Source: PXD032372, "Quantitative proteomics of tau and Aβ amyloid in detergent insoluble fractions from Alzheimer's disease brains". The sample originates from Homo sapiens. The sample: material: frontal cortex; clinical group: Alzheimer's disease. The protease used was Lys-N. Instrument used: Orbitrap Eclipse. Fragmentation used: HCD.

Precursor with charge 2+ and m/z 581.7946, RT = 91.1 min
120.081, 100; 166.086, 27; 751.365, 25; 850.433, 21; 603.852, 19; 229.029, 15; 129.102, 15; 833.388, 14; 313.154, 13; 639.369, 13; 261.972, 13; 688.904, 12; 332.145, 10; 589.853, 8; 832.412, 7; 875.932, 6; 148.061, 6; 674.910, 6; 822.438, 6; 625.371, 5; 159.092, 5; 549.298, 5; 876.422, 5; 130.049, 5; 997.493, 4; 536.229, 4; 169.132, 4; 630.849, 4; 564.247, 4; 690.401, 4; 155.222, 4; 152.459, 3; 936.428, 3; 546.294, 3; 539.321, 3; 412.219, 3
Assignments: y(1)+ +F at 166.086, y(2)+ +F at 313.154, y(3)+ +V at 412.219, b(5)+ at 549.298, b(7)+ +SD at 751.365, b(8)+ +V at 850.433, b(9)+ +F at 997.493, b(8)-H2O+ at 832.412, b(8)-NH3+ at 833.388, a(8)+ at 822.438, Imm-F at 120.081
Candidates, best first:
* KSVSFSDVFF, fairly high
Mods: none
Calculated monoisotopic mass: 1161.5706 Da
Mass error: +3.5 ppm
Backbone bonds with an ion: 4 of 9
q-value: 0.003
Protein match: NADH dehydrogenase [ubiquinone] 1 beta subcomplex subunit 3 (NDUFB3, O43676)
Protein positions: 59-68
Measured neutral mass: 1161.575 Da
Order not fixed by the main ion series: K1-F5, S6-D7